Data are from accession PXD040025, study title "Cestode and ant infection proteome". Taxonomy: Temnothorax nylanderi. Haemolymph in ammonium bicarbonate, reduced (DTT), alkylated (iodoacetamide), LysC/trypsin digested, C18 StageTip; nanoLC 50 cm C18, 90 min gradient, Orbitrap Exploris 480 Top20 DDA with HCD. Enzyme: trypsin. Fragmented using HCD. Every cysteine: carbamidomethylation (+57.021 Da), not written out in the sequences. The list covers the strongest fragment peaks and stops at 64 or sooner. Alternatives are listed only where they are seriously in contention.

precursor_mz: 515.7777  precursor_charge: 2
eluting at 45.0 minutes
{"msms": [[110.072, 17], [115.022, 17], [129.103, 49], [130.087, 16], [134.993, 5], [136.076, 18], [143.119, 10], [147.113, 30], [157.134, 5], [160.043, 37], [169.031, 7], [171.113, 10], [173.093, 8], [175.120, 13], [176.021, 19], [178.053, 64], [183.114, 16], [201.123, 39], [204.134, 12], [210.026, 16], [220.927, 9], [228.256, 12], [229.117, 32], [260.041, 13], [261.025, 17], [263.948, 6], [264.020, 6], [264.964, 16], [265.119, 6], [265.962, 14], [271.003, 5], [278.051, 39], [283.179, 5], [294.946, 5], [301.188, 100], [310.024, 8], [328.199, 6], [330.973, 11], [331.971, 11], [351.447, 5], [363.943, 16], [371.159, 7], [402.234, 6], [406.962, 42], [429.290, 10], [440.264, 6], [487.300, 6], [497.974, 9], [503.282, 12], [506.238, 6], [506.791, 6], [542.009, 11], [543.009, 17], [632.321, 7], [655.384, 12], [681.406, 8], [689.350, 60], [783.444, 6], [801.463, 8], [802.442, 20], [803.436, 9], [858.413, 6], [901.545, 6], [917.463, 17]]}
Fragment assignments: y1+ +K at 147.113, y2+ +G at 204.134, y3+ +P at 301.188, y4+ +T at 402.234, y5+ +T at 503.282, y6+ +E at 632.321, y7+ +G at 689.350, y8+ +I at 802.442, y9+ +D at 917.463, b2+ +LD at 229.117, y1-H2O+ at 129.103, y1-NH3+ at 130.087, y3-H2O+ at 283.179, a2+ at 201.123
Best hit: LDIGETTPGK
Confidence: 99%
Mods: none; Elemental formula: C44H75N11O17; Monoisotopic mass: 1029.5342 Da; Explained intensity: 39%